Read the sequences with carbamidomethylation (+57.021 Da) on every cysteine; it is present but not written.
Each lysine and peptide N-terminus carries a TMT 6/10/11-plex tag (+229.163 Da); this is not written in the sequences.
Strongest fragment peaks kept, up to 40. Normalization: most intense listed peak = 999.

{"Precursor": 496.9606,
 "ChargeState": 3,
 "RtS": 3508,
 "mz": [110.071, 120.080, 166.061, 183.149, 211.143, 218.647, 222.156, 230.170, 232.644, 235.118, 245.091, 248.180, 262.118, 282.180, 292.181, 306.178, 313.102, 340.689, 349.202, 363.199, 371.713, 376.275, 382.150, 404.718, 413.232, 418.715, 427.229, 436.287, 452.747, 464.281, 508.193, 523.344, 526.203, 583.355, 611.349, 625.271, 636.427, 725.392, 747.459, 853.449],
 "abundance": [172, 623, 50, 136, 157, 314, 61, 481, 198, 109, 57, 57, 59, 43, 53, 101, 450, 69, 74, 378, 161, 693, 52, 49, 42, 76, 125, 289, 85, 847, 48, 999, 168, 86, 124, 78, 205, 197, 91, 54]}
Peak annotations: 110.071 is imm(H), 120.080 is imm(F), 230.170 is intact tag, 232.644 is b2(2+), 262.118 is internal FN, 306.178 is b3(2+), 363.199 is b4(2+), 376.275 is y1, 418.715 is b5-NH3(2+), 427.229 is b5(2+), 436.287 is a2, 464.281 is b2, 523.344 is y2, 583.355 is a3, 611.349 is b3, 636.427 is y3, 725.392 is b4, 747.459 is y4-NH3, 853.449 is b5
Proposed sequence: PHFNQLFK - 99%
Modified residues: only the fixed ones | Monoisotopic mass: 1487.8655 Da | Precursor error: -3.7 ppm | Matched intensity: 71% | Measured neutral mass: 1487.860 Da | Order not shown by the fragments: P1-H2

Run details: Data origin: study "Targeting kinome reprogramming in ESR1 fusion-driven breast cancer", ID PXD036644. The study covers Homo sapiens and Mus musculus. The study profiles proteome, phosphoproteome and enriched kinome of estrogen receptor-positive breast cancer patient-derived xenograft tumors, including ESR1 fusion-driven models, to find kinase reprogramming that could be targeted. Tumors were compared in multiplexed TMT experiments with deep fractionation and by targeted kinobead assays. Sample conditions: material: patient-derived xenograft tumor; clinical group: ER-positive breast cancer; fraction: 04. Cleavage enzyme: trypsin. The fragmentation method was HCD, and the measurements were made on LTQ Orbitrap.